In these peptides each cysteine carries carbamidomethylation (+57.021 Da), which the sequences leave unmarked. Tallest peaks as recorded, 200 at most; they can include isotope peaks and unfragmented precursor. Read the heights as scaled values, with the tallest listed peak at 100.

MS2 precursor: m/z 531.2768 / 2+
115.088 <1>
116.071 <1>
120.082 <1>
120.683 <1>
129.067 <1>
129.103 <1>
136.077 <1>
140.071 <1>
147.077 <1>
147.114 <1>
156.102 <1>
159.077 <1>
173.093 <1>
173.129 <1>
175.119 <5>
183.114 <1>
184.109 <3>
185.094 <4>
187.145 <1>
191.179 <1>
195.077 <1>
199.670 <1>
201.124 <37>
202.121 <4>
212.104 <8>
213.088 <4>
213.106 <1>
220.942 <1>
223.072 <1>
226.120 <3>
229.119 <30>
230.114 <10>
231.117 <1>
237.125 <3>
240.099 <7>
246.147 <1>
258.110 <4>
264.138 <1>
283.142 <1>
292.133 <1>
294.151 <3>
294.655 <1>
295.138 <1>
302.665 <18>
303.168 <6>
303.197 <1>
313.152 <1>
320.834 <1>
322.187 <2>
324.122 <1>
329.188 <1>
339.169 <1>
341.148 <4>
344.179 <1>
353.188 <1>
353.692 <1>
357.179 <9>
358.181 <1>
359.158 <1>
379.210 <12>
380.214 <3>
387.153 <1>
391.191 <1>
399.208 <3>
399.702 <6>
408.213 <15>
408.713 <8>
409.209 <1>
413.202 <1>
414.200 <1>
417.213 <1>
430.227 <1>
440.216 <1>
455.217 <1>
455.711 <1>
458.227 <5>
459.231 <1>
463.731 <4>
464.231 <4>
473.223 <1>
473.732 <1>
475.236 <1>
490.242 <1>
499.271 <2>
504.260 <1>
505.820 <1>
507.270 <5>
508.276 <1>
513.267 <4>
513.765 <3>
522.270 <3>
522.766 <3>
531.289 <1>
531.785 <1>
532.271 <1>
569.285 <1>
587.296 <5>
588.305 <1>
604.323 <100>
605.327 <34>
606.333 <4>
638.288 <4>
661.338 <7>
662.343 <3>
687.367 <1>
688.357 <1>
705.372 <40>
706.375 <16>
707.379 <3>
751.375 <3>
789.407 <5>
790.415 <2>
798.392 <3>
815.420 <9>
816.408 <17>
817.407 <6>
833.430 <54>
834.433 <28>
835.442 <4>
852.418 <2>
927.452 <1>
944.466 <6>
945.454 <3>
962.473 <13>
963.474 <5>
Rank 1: VEQTPQGFR - very high
Error: +8.4 ppm
Explained intensity: 84%
From protein: Activating signal cointegrator 1 complex subunit 1 (ASCC1, Q8N9N2)
Protein positions: 52-60
Fragment matches: 120.082 imm(F) | 175.119 y1 | 201.124 a2 | 202.121 internal QT-CO | 212.104 internal QT-H2O | 213.106 internal QT-H2O 13C | 226.120 internal PQ | 229.119 b2 | 230.114 internal QT | 231.117 internal QT 13C | 240.099 internal EQ-H2O | 258.110 internal EQ | 283.142 internal PQG | 294.151 y5-NH3^2 | 294.655 y5-NH3^2 13C | 302.665 y5^2 | 303.168 y5^2 13C | 322.187 y2 | 329.188 a3 | 339.169 b3-H2O | 341.148 internal EQT-H2O | 353.188 y6^2 | 353.692 y6^2 13C | 357.179 b3 | 358.181 b3 13C | 359.158 internal EQT | 379.210 y3 | 380.214 y3 13C | 408.213 y7-H2O^2 | 408.713 y7-H2O^2 13C | 440.216 b4-H2O | 458.227 b4 | 459.231 b4 13C | 473.223 y8-NH3^2 | 490.242 y4-NH3 | 507.270 y4 | 508.276 y4 13C | 522.270 precursor-H2O^2 | 522.766 precursor-H2O^2 13C | 587.296 y5-NH3 | 588.305 y5-NH3 13C | 604.323 y5 | 605.327 y5 13C | 606.333 y5 13C2 | 687.367 y6-H2O | 705.372 y6 | 706.375 y6 13C | 707.379 y6 13C2 | 815.420 y7-H2O | 816.408 y7-NH3 | 817.407 y7-NH3 13C | 833.430 y7 | 834.433 y7 13C | 835.442 y7 13C2 | 944.466 y8-H2O | 945.454 y8-NH3 | 962.473 y8 | 963.474 y8 13C

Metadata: The analysed material came from Homo sapiens. Fragmentation used: HCD.